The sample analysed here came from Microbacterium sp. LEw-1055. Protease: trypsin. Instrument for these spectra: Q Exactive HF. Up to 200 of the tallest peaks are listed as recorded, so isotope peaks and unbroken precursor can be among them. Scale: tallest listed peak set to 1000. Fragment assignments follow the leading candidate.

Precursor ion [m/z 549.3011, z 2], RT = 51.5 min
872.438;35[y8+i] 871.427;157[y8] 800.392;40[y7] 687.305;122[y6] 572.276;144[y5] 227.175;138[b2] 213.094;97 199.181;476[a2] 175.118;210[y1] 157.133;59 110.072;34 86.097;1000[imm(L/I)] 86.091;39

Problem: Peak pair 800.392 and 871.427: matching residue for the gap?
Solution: Difference 71.035, in line with alanine (A) (residue mass 71.037).

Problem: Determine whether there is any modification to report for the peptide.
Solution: Modifications to report: none.

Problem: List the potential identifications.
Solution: IIAIDANPDR [confident, 99%]

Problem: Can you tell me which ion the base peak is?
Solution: m/z 86.097 corresponds to imm(L/I), i.e. the immonium ion of leucine or isoleucine.

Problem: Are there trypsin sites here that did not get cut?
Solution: No, none.

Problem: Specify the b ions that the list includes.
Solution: b2.